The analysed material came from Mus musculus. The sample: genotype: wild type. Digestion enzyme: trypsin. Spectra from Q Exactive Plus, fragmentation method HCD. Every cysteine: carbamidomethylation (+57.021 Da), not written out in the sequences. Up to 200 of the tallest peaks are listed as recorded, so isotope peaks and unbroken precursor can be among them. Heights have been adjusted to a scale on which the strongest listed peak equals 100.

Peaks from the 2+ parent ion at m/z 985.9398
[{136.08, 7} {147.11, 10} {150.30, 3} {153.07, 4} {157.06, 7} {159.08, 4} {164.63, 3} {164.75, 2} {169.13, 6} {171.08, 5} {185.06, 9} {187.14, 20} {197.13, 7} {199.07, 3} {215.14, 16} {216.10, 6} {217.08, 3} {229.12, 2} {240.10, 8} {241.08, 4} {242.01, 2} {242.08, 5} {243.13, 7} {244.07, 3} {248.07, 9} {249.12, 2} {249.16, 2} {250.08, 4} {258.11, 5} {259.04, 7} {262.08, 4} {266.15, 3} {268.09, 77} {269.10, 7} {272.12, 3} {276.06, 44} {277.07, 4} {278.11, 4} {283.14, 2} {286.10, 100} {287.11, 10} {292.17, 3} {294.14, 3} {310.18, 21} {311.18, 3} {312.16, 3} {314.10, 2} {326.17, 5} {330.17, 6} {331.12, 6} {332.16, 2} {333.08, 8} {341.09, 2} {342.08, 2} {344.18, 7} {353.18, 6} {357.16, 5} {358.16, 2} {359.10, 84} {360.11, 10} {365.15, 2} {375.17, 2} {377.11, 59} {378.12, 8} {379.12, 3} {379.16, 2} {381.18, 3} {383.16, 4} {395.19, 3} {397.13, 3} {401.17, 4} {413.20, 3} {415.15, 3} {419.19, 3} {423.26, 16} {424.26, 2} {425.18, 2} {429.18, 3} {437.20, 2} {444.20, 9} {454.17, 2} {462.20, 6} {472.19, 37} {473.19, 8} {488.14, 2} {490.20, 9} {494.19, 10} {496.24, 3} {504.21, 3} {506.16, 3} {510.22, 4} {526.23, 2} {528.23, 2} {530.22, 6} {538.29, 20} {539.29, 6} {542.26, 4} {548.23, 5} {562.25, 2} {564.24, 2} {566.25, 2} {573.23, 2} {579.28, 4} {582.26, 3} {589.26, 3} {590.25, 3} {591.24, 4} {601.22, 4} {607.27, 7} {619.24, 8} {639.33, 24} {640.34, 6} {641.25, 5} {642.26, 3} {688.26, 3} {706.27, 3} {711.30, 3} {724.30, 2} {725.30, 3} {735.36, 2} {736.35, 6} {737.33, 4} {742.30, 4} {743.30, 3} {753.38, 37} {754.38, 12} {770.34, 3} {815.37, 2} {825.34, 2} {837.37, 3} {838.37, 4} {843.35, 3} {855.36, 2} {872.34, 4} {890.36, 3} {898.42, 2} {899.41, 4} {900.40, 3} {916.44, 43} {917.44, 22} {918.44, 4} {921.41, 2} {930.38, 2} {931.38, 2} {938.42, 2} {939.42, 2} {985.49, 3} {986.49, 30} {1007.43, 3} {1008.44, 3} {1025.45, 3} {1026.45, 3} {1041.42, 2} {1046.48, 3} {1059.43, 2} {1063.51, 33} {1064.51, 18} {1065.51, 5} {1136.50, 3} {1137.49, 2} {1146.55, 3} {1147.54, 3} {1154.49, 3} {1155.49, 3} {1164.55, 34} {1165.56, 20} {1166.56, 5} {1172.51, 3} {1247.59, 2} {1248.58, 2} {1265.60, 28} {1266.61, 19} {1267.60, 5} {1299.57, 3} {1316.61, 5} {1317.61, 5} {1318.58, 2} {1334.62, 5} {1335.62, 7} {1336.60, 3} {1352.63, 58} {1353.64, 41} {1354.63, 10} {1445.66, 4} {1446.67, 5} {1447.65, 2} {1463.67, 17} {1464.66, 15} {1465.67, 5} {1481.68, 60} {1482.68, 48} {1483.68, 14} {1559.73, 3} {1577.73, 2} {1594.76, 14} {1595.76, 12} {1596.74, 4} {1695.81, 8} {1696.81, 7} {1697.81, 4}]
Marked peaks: [(359.10, "b3-H2O"), (1481.68, "y12"), (377.11, "b3"), (1352.63, "y11"), (1482.68, "y12 isotope"), (276.06, "b2"), (916.44, "y7"), (1353.64, "y11 isotope"), (472.19, "b4-H2O"), (753.38, "y6"), (1164.55, "y9"), (1063.51, "y8"), (1265.60, "y10"), (639.33, "y5"), (917.44, "y7 isotope"), (310.18, "y2"), (1165.56, "y9 isotope"), (538.29, "y4"), (187.14, "int. TI-CO"), (1266.61, "y10 isotope"), (1064.51, "y8 isotope"), (1463.67, "y12-H2O"), (215.14, "int. TI"), (423.26, "y3"), (1464.66, "y12-H2O isotope"), (1483.68, "y12 2nd isotope"), (1594.76, "y13"), (1595.76, "y13 isotope"), (754.38, "y6 isotope"), (147.11, "y1"), (360.11, "b3-H2O isotope"), (494.19, "int. YNTD"), (1354.63, "y11 2nd isotope"), (490.20, "b4"), (248.07, "a2"), (1695.81, "y14"), (473.19, "b4-H2O isotope"), (378.12, "b3 isotope"), (619.24, "b5"), (344.18, "int. TIE"), (259.04, "b2-NH3"), (136.08, "imm. Y"), (243.13, "int. IE"), (197.13, "int. TI-H2O"), (1696.81, "y14 isotope"), (1335.62, "y11-H2O isotope"), (736.35, "y6-NH3"), (462.20, "a4"), (330.17, "int. IES"), (640.34, "y5 isotope"), (216.10, "int. NT"), (331.12, "int. NTD"), (539.29, "y4 isotope"), (1334.62, "y11-H2O"), (1166.56, "y9 2nd isotope"), (326.17, "int. TIE-H2O"), (1465.67, "y12-H2O 2nd isotope"), (357.16, "int. CTI-H2O"), (1065.51, "y8 2nd isotope"), (278.11, "int. YN"), (899.41, "y7-NH3"), (918.44, "y7 2nd isotope"), (1697.81, "y14 2nd isotope"), (591.24, "a5"), (262.08, "int. CT"), (277.07, "b2 isotope"), (1146.55, "y9-H2O"), (312.16, "int. IES-H2O"), (688.26, "b6-H2O"), (1147.54, "y9-NH3"), (504.21, "int. CTIE"), (311.18, "y2 isotope"), (706.27, "b6"), (379.12, "b3 2nd isotope"), (217.08, "int. ES"), (244.07, "int. CT-H2O"), (1046.48, "y8-NH3"), (199.07, "int. ES-H2O"), (292.17, "y2-H2O"), (890.36, "b8-H2O"), (735.36, "y6-H2O"), (424.26, "y3 isotope"), (1248.58, "y10-NH3"), (1577.73, "y13-NH3"), (375.17, "int. CTI"), (358.16, "int. CTI-H2O isotope"), (1247.59, "y10-H2O"), (526.23, "int. TFYN"), (898.42, "y7-H2O"), (437.20, "int. STTF"), (379.16, "int. YNT"), (229.12, "int. DL"), (425.18, "int. FYN"), (249.12, "int. TF")]
Call: N[Deamidated]CTIESTTFYNTDLYK, near certain
PTMs: deamidation on N1 | Molecular formula: C86H127N19O32S | Mass error: +1.8 ppm | Share of listed intensity explained: 68% | Bond coverage: 14 of 15 | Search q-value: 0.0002 | Protein: Synaptic vesicle glycoprotein 2B (Sv2b, Q8BG39) | Location: 491-506 | Neutral mass: 1969.865 Da